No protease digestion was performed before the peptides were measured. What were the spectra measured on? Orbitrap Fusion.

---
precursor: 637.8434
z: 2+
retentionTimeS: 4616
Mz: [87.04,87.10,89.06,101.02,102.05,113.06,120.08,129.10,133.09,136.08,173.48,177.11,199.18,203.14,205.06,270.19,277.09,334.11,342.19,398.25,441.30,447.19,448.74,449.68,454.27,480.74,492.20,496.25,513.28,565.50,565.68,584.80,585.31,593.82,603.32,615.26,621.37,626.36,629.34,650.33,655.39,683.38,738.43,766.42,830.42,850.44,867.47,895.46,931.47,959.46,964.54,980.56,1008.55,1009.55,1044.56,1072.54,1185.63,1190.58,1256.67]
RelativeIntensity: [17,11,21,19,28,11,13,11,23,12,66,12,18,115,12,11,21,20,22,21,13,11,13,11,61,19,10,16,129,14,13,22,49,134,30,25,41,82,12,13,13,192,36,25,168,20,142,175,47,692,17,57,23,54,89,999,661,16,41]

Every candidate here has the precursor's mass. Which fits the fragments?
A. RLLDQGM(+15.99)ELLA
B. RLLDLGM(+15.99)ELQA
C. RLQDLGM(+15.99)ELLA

Option C: RLQDLGM(+15.99)ELLA. Number of matched b and y ions: 9 for A, 2 for B and 11 for C.

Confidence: confident
Peak annotations: 102.05 imm E; 203.14 y2; 205.06 GM(+15.99) internal; 270.19 b2; 277.09 M(+15.99)E internal; 334.11 GM(+15.99)E internal; 342.19 b6(2+); 398.25 b3; 447.19 LGM(+15.99)E internal; 496.25 b4-NH3; 513.28 b4; 584.80 b10-NH3(2+); 626.36 b5; 655.39 a6; 683.38 b6; 766.42 b7-CH4SO; 830.42 b7; 895.46 b8-CH4SO; 931.47 a8; 959.46 b8; 1008.55 b9-CH4SO; 1044.56 a9; 1072.54 b9; 1185.63 b10